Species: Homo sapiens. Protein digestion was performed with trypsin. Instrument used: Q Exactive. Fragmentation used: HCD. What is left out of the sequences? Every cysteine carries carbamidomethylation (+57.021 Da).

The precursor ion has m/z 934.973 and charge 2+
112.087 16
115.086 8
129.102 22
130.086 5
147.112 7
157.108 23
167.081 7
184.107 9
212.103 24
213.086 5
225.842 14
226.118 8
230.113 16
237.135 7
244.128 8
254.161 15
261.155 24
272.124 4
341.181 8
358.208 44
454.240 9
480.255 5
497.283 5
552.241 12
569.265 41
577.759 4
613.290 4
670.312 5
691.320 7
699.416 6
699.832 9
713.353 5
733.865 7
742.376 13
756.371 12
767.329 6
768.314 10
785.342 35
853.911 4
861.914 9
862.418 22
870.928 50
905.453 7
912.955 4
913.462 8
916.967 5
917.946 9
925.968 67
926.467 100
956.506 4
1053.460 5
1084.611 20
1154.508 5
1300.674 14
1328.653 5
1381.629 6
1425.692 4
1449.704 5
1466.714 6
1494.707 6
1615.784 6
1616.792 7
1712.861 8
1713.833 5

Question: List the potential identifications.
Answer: {"RPAEDTDRETVAGIPNK": 0.99}

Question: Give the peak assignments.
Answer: 112.087 Imm-R-17 | 129.102 y1-18 | 130.086 y1-17 | 147.112 y1 | 184.107 internal-PN-28 | 212.103 internal-PN | 237.135 b2-17 | 244.128 y2-17 | 254.161 b2 | 261.155 y2 | 341.181 y3-17 | 358.208 y3 | 454.240 b4 | 552.241 b5-17 | 569.265 b5 | 577.759 b10-17^2 | 670.312 b6 | 691.320 b13-17^2 | 699.832 b13^2 | 756.371 b14^2 | 767.329 b7-18 | 768.314 b7-17 | 785.342 b7 | 861.914 b16^2 | 925.968 parent-18^2 | 926.467 parent-17^2 | 1053.460 b9-17 | 1084.611 y10 | 1154.508 b10-17 | 1300.674 y12 | 1381.629 b13-17 | 1494.707 b14-17 | 1615.784 y15 | 1616.792 y15+i | 1712.861 y16

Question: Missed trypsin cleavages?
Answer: Cleavage did not occur after R8; the total is 1.